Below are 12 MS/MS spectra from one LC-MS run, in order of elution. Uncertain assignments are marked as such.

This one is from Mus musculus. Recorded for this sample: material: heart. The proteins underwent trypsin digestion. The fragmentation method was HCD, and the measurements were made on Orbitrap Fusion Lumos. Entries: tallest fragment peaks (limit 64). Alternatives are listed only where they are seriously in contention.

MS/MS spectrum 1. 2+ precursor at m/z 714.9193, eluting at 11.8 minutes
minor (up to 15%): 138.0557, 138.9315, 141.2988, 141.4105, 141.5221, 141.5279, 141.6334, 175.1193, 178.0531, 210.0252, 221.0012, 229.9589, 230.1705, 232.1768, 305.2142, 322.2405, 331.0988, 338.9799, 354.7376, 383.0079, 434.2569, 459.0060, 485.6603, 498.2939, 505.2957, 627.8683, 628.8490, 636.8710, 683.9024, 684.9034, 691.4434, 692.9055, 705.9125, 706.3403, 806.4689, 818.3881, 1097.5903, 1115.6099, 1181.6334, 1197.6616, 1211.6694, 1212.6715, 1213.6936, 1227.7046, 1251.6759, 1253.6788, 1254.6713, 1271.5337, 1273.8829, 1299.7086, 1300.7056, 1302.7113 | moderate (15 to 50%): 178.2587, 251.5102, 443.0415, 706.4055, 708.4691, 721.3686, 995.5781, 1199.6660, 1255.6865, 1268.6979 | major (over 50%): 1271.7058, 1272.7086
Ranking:
* (+304.21)-EATDK(+304.21)TR (likely, 65%)
Annotated peaks:
* 175.1193 = y1
* 305.2142 = whole tag
* 434.2569 = b1
* 498.2939 = y6²⁺
* 505.2957 = b2
* 627.8683 = b6²⁺
* 691.4434 = y3-NH3
* 705.9125 = p-H2O²⁺
* 706.4055 = p-NH3²⁺
* 708.4691 = y3
* 721.3686 = b4
* 806.4689 = y4-NH3
* 995.5781 = y6

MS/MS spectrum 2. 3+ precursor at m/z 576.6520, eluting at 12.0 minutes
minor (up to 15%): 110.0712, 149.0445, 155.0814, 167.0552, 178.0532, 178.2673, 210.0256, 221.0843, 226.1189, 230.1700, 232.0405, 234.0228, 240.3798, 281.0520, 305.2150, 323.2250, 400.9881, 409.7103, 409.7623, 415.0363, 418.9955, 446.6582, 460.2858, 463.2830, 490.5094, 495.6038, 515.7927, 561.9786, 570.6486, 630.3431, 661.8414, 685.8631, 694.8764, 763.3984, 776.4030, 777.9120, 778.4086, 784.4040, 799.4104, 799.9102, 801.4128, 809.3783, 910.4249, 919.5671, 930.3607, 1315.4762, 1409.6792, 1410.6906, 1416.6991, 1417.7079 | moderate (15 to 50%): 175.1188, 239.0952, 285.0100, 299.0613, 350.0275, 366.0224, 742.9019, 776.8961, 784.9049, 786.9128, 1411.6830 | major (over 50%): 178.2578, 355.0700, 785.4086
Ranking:
* (+304.21)-TGC(+57.02)GETPK(+304.21)NR (very likely, 90%)
Annotated peaks:
* 175.1188 = y1
* 305.2150 = whole tag
* 409.7623 = y4²⁺
* 460.2858 = y5²⁺
* 463.2830 = b2
* 570.6486 = p-H2O³⁺
* 661.8414 = y9²⁺
* 809.3783 = b5
* 910.4249 = b6
* 919.5671 = y5

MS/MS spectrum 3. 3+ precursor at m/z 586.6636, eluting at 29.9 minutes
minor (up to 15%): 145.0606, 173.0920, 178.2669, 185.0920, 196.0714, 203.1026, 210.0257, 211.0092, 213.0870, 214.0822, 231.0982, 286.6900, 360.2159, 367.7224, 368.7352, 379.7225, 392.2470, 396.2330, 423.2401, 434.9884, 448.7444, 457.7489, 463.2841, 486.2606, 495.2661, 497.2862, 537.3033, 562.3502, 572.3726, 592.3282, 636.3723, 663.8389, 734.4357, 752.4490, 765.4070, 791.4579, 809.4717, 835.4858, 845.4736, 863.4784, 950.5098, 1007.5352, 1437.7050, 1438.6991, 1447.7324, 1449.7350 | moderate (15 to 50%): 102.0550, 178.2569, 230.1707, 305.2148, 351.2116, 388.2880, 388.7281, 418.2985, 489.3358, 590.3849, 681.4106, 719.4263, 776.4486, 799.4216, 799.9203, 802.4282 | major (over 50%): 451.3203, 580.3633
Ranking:
* (+304.21)-TMVEAADREK(+304.21) (near certain, 99%)
Annotated peaks:
* 102.0550 = immonium E
* 305.2148 = whole tag
* 368.7352 = y3²⁺
* 451.3203 = y1
* 497.2862 = y6²⁺
* 537.3033 = b2
* 562.3502 = y2-H2O
* 580.3633 = y2
* 636.3723 = b3
* 765.4070 = b4

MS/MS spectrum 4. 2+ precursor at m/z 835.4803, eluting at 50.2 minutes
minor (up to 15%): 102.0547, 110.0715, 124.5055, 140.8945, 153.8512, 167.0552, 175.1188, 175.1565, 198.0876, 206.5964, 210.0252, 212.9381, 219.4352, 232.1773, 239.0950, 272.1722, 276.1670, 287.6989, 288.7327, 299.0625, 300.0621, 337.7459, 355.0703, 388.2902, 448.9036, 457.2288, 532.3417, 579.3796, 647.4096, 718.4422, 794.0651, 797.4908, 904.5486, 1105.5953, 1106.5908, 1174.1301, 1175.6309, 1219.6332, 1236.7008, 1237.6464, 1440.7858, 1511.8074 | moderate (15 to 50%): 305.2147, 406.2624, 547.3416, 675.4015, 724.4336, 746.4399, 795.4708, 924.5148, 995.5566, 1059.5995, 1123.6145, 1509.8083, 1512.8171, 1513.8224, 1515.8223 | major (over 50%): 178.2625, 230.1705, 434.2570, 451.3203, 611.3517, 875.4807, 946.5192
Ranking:
* (+304.21)-ELQAEALC(+57.02)K(+304.21) (near certain, 99%)
Annotated peaks:
* 102.0547 = immonium E
* 305.2147 = whole tag
* 406.2624 = a1
* 434.2570 = b1
* 451.3203 = y1
* 547.3416 = b2
* 611.3517 = y2
* 647.4096 = a3
* 675.4015 = b3
* 718.4422 = a4
* 724.4336 = y3
* 746.4399 = b4
* 795.4708 = y4
* 875.4807 = b5
* 924.5148 = y5
* 946.5192 = b6
* 995.5566 = y6
* 1059.5995 = b7
* 1105.5953 = y7-H2O
* 1106.5908 = y7-NH3
* 1123.6145 = y7
* 1219.6332 = b8
* 1236.7008 = y8

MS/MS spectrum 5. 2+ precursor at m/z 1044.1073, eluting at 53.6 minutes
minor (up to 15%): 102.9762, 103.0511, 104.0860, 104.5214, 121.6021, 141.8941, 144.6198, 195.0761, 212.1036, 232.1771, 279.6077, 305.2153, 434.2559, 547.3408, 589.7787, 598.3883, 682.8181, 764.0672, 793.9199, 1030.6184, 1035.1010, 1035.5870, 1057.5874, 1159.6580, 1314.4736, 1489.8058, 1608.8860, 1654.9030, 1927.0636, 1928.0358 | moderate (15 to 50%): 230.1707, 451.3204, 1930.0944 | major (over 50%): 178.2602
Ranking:
* (+304.21)-REVVLEEGTTAFK(+304.21) (very likely, 90%)
Annotated peaks:
* 305.2153 = whole tag
* 451.3204 = y1
* 598.3883 = y2
* 1030.6184 = b6
* 1035.1010 = p-H2O²⁺
* 1035.5870 = p-NH3²⁺
* 1057.5874 = y7
* 1159.6580 = b7
* 1489.8058 = b11
* 1608.8860 = y12-H2O

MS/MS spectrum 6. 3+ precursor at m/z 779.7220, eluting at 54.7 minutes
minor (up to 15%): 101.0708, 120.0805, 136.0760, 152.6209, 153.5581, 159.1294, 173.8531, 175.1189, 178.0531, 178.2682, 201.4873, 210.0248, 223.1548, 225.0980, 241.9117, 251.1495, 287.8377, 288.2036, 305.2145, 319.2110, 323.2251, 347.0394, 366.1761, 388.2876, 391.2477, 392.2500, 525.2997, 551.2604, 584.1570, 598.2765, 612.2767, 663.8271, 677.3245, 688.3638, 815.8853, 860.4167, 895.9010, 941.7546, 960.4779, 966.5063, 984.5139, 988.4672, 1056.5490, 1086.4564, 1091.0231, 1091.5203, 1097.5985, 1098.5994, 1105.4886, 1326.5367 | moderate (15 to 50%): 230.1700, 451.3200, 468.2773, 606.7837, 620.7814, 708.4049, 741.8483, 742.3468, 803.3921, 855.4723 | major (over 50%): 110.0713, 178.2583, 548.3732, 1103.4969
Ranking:
* (+304.21)-YGYDGQDHLEFC(+57.02)PK(+304.21) (near certain, 99%)
Annotated peaks:
* 101.0708 = immonium Q
* 110.0713 = immonium H
* 120.0805 = immonium F
* 136.0760 = immonium Y
* 223.1548 = internal-HL-CO
* 251.1495 = internal-HL
* 305.2145 = whole tag
* 366.1761 = internal-DHL
* 451.3200 = y1
* 468.2773 = b1
* 525.2997 = b2
* 548.3732 = y2
* 620.7814 = b8²⁺
* 677.3245 = b9²⁺
* 688.3638 = b3
* 708.4049 = y3
* 741.8483 = b10²⁺
* 742.3468 = b10²⁺ isotope
* 803.3921 = b4
* 855.4723 = y4
* 860.4167 = b5
* 960.4779 = a6
* 966.5063 = y5-H2O
* 984.5139 = y5
* 988.4672 = b6
* 1097.5985 = y6
* 1098.5994 = y6 isotope
* 1103.4969 = b7

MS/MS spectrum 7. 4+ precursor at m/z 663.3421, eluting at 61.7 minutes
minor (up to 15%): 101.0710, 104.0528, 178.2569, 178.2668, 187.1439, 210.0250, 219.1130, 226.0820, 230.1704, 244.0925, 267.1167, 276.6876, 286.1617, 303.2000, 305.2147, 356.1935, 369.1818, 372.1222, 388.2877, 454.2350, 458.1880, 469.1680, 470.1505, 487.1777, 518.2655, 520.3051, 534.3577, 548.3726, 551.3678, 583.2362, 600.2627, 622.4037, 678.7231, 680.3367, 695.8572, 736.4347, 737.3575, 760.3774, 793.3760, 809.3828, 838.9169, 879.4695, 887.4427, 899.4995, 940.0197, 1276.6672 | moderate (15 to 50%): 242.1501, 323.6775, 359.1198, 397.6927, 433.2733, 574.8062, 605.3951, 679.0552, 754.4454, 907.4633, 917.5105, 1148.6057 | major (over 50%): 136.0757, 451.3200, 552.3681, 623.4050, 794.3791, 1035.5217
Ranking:
* (+304.21)-QSC(+57.02)GGLQLQNEDVYMATK(+304.21) (near certain, 99%)
Annotated peaks:
* 101.0710 = immonium Q
* 104.0528 = immonium M
* 136.0757 = immonium Y
* 226.0820 = internal-NE-H2O
* 242.1501 = internal-LQ
* 244.0925 = internal-NE
* 276.6876 = y2²⁺
* 303.2000 = y3-H2O²⁺
* 305.2147 = whole tag
* 356.1935 = internal-LQN
* 359.1198 = internal-NED
* 433.2733 = b1
* 451.3200 = y1
* 458.1880 = internal-NEDV
* 487.1777 = internal-QNED
* 520.3051 = b2
* 534.3577 = y2-H2O
* 552.3681 = y2
* 605.3951 = y3-H2O
* 623.4050 = y3
* 680.3367 = b3
* 736.4347 = y4-H2O
* 737.3575 = b4
* 754.4454 = y4
* 794.3791 = b5
* 879.4695 = a6
* 899.4995 = y5-H2O
* 907.4633 = b6
* 917.5105 = y5
* 1035.5217 = b7
* 1148.6057 = b8
* 1276.6672 = b9

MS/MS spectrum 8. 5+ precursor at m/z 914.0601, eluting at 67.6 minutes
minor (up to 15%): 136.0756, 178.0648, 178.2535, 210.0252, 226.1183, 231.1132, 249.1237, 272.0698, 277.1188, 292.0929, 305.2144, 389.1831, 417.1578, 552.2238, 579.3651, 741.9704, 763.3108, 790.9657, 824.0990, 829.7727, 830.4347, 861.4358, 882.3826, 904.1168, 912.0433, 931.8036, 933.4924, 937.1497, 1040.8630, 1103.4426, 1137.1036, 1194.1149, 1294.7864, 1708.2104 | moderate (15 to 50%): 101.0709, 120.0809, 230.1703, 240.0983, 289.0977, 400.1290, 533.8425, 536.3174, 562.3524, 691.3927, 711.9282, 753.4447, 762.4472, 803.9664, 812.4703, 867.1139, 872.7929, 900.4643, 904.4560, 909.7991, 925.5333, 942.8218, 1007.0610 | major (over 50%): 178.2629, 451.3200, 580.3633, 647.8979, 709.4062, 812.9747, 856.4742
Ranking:
* (+304.21)-SLK(+304.21)ELDQTTPQYMENM(+15.99)EQVFEQC(+57.02)QQFEEK(+304.21) (very likely, 85%)
Annotated peaks:
* 101.0709 = immonium Q
* 120.0809 = immonium F
* 136.0756 = immonium Y
* 226.1183 = internal-PQ
* 249.1237 = internal-FE-CO
* 277.1188 = internal-FE
* 289.0977 = internal-QC(+57.02)
* 305.2144 = whole tag
* 389.1831 = internal-PQY
* 417.1578 = internal-QC(+57.02)Q
* 451.3200 = y1
* 533.8425 = b4²⁺
* 562.3524 = y2-H2O
* 580.3633 = y2
* 647.8979 = b6²⁺
* 691.3927 = y3-H2O
* 709.4062 = y3
* 711.9282 = b7²⁺
* 753.4447 = b8-H2O²⁺
* 762.4472 = b8²⁺
* 763.3108 = internal-PQYMEN
* 803.9664 = b9-H2O²⁺
* 812.9747 = b9²⁺
* 856.4742 = y4
* 925.5333 = b11²⁺
* 1007.0610 = b12²⁺
* 1137.1036 = b14²⁺
* 1194.1149 = b15²⁺
* 1294.7864 = b6

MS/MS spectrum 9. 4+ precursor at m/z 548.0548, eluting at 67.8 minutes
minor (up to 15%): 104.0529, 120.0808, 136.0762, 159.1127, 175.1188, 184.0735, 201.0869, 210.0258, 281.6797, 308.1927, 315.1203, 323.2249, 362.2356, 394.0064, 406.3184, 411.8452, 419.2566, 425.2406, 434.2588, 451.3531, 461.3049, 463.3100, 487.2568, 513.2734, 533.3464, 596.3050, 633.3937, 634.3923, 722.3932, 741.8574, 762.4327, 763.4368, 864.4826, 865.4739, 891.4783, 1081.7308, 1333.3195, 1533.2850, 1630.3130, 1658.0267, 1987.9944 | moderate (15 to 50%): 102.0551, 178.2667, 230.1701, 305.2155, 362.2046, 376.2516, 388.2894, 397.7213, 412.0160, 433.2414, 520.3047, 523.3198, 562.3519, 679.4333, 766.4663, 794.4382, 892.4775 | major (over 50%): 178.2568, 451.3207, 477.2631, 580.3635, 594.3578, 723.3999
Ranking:
* (+304.21)-AFAEAAGSAETLSVEK(+304.21) (near certain, 99%)
Annotated peaks:
* 102.0551 = immonium E
* 120.0808 = immonium F
* 281.6797 = y2-H2O²⁺
* 305.2155 = whole tag
* 376.2516 = b1
* 451.3207 = y1
* 523.3198 = b2
* 562.3519 = y2-H2O
* 580.3635 = y2
* 594.3578 = b3
* 679.4333 = y3
* 723.3999 = b4
* 766.4663 = y4
* 794.4382 = b5
* 865.4739 = b6

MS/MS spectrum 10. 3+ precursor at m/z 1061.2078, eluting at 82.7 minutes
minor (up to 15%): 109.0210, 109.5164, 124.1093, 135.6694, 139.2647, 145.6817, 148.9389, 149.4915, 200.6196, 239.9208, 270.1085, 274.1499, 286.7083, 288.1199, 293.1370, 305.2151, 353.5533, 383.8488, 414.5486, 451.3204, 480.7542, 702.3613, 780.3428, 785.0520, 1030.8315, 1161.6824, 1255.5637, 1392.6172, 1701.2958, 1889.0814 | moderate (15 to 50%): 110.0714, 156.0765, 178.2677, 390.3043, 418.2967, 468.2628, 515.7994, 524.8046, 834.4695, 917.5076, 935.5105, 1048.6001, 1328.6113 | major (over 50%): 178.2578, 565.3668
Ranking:
* (+304.21)-IFPGDTILETGEVIPPM(+15.99)RDFPDQHH (very likely, 90%)
Annotated peaks:
* 110.0714 = immonium H
* 156.0765 = y1
* 270.1085 = internal-PGD
* 288.1199 = internal-ETG
* 293.1370 = y2
* 305.2151 = whole tag
* 390.3043 = a1
* 418.2967 = b1
* 565.3668 = b2
* 780.3428 = y6
* 834.4695 = b5
* 917.5076 = b6-H2O
* 935.5105 = b6
* 1048.6001 = b7
* 1161.6824 = b8
* 1328.6113 = y11-CH4SO
* 1392.6172 = y11

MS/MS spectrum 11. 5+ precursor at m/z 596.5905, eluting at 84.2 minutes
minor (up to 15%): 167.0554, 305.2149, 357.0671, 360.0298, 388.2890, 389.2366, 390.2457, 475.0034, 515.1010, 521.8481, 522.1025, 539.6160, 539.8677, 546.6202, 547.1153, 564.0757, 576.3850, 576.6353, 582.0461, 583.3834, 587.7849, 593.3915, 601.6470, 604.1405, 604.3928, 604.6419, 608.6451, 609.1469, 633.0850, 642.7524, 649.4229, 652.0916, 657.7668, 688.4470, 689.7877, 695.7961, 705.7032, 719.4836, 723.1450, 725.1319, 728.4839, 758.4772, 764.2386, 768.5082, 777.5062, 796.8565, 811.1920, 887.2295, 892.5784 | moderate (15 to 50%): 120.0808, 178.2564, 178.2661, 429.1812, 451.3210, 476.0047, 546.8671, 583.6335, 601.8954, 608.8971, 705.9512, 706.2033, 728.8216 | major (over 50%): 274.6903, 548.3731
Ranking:
* (+304.21)-RQILLPFRK(+304.21)PLIVFTPK(+304.21) (very likely, 90%)
Annotated peaks:
* 120.0808 = immonium F
* 274.6903 = y2²⁺
* 305.2149 = whole tag
* 451.3210 = y1
* 548.3731 = y2
* 649.4229 = y3
* 652.0916 = y11³⁺
* 657.7668 = b11³⁺
* 728.4839 = b13³⁺
* 728.8216 = b13³⁺ isotope
* 777.5062 = b14³⁺
* 811.1920 = b15³⁺

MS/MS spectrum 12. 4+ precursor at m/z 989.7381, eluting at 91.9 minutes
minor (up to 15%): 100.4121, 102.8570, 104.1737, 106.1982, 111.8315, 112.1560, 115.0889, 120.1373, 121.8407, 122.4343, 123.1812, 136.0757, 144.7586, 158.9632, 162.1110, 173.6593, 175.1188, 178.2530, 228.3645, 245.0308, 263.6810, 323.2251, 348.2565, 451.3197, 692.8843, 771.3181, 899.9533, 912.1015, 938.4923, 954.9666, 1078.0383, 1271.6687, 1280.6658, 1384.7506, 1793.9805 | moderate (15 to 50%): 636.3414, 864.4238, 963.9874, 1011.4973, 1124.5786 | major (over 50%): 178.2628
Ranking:
* (+304.21)-TGGMSVTPHVLPDDSQLDTYEQGVLFSSLC(+57.02)LER (very likely, 90%)
Annotated peaks:
* 136.0757 = immonium Y
* 175.1188 = y1
* 636.3414 = b10²⁺
* 692.8843 = b11²⁺
* 864.4238 = y7
* 899.9533 = b15²⁺
* 938.4923 = b7
* 954.9666 = b16-H2O²⁺
* 963.9874 = b16²⁺
* 1011.4973 = y8
* 1078.0383 = b18²⁺
* 1124.5786 = y9
* 1271.6687 = b10
* 1280.6658 = y11
* 1384.7506 = b11